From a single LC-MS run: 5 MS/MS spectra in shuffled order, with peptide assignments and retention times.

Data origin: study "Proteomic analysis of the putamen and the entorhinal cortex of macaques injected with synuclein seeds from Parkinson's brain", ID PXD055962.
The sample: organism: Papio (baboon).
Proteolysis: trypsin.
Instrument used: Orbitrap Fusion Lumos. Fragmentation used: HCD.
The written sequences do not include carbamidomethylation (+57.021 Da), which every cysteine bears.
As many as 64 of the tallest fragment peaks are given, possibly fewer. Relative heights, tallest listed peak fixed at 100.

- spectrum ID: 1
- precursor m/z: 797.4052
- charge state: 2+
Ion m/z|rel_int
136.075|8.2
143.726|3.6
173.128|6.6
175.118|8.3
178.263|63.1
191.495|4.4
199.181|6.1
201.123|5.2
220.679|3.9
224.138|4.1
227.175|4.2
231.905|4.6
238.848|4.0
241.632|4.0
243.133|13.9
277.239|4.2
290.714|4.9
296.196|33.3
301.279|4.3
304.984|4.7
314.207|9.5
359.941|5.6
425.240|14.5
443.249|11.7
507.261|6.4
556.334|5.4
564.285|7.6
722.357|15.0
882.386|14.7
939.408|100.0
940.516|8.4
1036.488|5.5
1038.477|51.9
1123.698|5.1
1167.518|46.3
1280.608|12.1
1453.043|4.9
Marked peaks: 173.128 a2, 175.118 y1, 199.181 int LL-CO, 201.123 b2, 227.175 int LL, 243.133 int LE, 296.196 b3-H2O, 314.207 b3, 443.249 int SLLE, 507.261 y4, 556.334 b5, 564.285 y5, 722.357 y7, 882.386 y8, 939.408 y9, 1038.477 y10, 1167.518 y11, 1280.608 y12
Putative peptide: LSLLEVGCGTGANFR, confident
Elution time: 62.2 minutes

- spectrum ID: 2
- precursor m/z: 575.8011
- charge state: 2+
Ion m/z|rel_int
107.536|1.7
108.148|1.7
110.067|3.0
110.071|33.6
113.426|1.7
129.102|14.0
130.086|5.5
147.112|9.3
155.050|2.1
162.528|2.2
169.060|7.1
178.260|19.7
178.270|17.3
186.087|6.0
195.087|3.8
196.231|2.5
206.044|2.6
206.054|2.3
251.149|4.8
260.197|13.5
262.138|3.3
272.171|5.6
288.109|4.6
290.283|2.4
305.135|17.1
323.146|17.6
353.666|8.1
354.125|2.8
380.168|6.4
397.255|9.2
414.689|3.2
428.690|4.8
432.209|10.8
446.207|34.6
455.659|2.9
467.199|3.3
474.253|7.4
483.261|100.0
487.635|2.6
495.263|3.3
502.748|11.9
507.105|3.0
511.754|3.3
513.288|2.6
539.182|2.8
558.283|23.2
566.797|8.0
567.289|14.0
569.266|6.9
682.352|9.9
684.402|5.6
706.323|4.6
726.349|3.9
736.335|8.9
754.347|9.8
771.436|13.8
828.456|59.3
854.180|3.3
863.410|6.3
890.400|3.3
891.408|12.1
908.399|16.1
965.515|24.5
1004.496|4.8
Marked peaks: 110.071 immonium H, 129.102 y1-H2O, 130.086 y1-NH3, 147.112 y1, 169.060 b2-NH3, 186.087 b2, 195.087 int HG, 251.149 int LH, 260.197 y2, 305.135 b3-H2O, 323.146 b3, 380.168 b4, 397.255 y3, 446.207 b9²⁺, 467.199 b5, 474.253 y9-H2O²⁺, 483.261 y9²⁺, 502.748 b10²⁺, 566.797 precursor-H2O²⁺, 567.289 precursor-NH3²⁺, 684.402 y6, 726.349 a8, 736.335 b8-H2O, 754.347 b8, 771.436 y7, 828.456 y8, 863.410 a9, 891.408 b9, 965.515 y9, 1004.496 b10
Putative peptide: GQHGSSSLHIK, confident
Elution time: 16.2 minutes

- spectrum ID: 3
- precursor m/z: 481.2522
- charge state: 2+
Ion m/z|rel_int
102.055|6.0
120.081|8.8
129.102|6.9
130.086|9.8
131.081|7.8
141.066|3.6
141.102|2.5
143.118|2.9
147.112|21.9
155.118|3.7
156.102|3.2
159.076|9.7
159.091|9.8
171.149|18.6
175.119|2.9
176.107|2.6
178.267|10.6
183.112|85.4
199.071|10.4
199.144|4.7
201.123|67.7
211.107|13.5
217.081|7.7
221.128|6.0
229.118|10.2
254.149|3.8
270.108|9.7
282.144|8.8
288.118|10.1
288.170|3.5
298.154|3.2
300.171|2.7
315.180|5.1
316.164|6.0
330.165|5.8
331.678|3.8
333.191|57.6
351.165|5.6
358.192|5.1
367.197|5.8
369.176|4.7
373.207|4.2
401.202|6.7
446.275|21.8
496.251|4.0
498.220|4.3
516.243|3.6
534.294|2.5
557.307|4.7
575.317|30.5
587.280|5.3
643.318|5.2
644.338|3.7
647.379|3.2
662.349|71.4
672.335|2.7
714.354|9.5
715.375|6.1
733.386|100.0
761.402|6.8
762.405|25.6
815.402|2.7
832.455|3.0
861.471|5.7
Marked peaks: 102.055 a1, 129.102 y1-H2O, 130.086 y1-NH3, 131.081 int AS-CO, 141.066 int AS-H2O, 147.112 y1, 159.076 int AS, 159.091 immonium W, 199.071 int SE-H2O, 201.123 a2, 211.107 b2-H2O, 217.081 int SE, 229.118 b2, 270.108 int ASE-H2O, 282.144 b3-H2O, 288.118 int ASE, 300.171 int IW, 315.180 y2-H2O, 316.164 y2-NH3, 330.165 int SEI, 331.678 y5²⁺, 333.191 y2, 358.192 y6-H2O²⁺, 367.197 y6²⁺, 369.176 b4-H2O, 401.202 int ASEI, 446.275 y3, 498.220 b5-H2O, 516.243 int SEIW, 557.307 y4-H2O, 575.317 y4, 644.338 y5-H2O, 662.349 y5, 715.375 y6-H2O, 733.386 y6, 832.455 y7
Putative peptide: EVASEIWK, confident
Elution time: 40.6 minutes

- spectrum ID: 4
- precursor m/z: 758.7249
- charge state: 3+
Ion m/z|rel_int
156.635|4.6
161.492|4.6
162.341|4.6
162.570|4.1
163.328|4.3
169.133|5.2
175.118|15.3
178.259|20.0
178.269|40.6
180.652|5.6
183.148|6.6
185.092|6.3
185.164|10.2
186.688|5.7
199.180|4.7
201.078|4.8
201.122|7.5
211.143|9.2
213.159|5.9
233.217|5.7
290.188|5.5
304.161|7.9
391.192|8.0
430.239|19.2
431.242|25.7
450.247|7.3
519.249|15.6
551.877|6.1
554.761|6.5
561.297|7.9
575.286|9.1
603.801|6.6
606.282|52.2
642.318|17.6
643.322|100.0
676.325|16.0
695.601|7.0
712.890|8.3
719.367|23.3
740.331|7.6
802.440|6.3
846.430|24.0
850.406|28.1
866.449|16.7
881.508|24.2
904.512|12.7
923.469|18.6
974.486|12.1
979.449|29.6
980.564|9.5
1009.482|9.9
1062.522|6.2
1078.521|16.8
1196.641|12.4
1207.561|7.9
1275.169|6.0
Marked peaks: 175.118 y1, 185.164 a2, 213.159 b2, 304.161 y2, 519.249 y4, 606.282 y5, 712.890 b14²⁺, 719.367 y6, 850.406 y7, 881.508 b9, 979.449 y8, 980.564 b10, 1078.521 y9, 1196.641 b12, 1207.561 y10
Putative peptide: VLSKPAEGVVSEVEMLSSQER, confident
Elution time: 61.8 minutes

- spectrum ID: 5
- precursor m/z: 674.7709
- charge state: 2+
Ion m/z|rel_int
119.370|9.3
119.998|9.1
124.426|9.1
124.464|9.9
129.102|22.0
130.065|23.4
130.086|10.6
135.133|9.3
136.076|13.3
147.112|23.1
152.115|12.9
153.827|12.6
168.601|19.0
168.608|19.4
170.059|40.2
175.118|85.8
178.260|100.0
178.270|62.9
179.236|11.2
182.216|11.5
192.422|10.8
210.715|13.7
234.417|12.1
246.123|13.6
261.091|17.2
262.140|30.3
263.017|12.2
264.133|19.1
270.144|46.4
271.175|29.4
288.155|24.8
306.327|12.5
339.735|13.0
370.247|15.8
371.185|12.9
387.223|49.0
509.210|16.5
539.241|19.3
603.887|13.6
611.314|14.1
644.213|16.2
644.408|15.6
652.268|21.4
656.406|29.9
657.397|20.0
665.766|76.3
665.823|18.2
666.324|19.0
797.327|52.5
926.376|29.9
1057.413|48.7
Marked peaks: 129.102 y1-H2O, 130.086 y1-NH3, 136.076 immonium Y, 147.112 y1, 262.140 y2, 264.133 a2, 539.241 y4, 665.766 precursor-H2O²⁺, 797.327 y6, 926.376 y7, 1057.413 y8
Putative peptide: QYMEEENYDK, confident
Elution time: 28.4 minutes